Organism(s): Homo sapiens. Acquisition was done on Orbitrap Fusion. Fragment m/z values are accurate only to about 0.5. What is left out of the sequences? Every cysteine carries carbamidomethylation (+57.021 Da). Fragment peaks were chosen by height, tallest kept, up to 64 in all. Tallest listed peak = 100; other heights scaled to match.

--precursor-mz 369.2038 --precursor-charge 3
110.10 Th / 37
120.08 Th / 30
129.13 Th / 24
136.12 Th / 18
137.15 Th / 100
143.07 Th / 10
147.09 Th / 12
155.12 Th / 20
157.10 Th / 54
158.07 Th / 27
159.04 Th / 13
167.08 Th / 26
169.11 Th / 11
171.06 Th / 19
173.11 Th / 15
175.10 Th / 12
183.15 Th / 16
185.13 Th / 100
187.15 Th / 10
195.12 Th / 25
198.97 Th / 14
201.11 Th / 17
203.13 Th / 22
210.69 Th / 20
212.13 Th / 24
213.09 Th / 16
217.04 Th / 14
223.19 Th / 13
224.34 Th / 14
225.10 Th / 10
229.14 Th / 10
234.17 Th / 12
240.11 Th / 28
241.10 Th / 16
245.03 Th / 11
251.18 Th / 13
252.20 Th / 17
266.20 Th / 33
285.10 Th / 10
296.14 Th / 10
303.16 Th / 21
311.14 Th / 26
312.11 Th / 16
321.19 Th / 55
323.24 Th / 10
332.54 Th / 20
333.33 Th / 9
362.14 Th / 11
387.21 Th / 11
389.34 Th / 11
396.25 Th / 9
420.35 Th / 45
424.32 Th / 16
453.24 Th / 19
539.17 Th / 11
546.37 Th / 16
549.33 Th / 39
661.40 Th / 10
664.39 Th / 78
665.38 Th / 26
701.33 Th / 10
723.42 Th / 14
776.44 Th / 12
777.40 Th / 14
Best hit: QEAIDEVK[Label:13C(6)15N(2)]R[Label:13C(6)15N(4)]
How sure: very high
Mods: a heavy SILAC label on K8 and a heavy SILAC label on R9
Molecular formula: C33[13C]12H78N8[15N]6O17
Monoisotopic mass: 1104.5894 Da
Mass error: +0.1 ppm
Intensity explained: 32%
From protein: Rab GTPase-binding effector protein 1 (RABEP1, Q15276)
Protein's organism: Homo sapiens
Measured neutral mass: 1104.590 Da
Order taken from the database: Q1-A3
Fragment annotation: {"y1-H2O": 167.08, "y1": 185.13, "b2-H2O": 240.11, "b3-H2O": 311.14, "y2": 321.19, "y6++": 389.34, "y3": 420.35, "y4": 549.33, "y5": 664.39, "y5 13C": 665.38, "y6": 777.40}